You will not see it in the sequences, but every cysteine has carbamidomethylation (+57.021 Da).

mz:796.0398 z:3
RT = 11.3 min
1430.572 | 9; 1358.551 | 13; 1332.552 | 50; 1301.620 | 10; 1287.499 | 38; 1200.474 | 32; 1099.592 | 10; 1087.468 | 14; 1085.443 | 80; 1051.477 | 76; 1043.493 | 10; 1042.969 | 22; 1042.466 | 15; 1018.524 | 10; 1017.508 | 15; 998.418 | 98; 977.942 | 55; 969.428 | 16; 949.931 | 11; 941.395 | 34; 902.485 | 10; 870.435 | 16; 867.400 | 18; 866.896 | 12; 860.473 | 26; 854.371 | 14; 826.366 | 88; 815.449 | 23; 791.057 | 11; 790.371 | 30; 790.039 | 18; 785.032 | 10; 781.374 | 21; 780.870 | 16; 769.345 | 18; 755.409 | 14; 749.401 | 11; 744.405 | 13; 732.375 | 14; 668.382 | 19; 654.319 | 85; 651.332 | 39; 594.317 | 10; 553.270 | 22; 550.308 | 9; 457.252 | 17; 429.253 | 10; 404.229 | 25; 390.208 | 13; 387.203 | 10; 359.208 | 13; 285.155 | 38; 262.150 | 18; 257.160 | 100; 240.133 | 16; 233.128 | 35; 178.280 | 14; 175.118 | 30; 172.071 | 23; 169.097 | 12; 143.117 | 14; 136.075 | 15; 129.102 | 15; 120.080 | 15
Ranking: {"GGGLFGSRKPAASDSGN(+0.98)GDTYQSR": 0.99}
Theoretical neutral mass: 2385.0945 Da; Share of listed intensity explained: 74%; From protein: ATP-dependent RNA helicase DDX4 (Ddx4, Q61496); Location: 153-176; Species: Mus musculus; Measured neutral mass: 2385.098 Da
Peak labels:
a4	257.160
y9	998.418
y7	826.366
y5	654.319
y10	1085.443
y20++	1051.477
y19++	977.942
b14++	651.332
b4	285.155
y12	1287.499
y8	941.395
y11	1200.474
p-H2O+++ 13C	790.371
y1	175.118
b9	860.473
b3	172.071
y20-NH3++	1042.969
y4	553.270
b17++ 13C	781.374
p-H2O+++	790.039
b19++ 13C	867.400
y2	262.150
y6	769.345
b17++	780.870
y19-NH3++	969.428
PAA internal	240.133
y20-H2O++	1042.466
immonium F	120.080
immonium Y	136.075
b8	732.375
y13	1358.551
y3	390.208
PA internal	169.097
b19++	866.896
GSRK internal	429.253
b12	1099.592
b12++	550.308

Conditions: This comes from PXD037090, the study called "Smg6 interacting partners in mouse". The sample analysed here came from Mus musculus. The enzyme used for digestion was trypsin. Acquisition: HCD on LTQ Orbitrap Elite.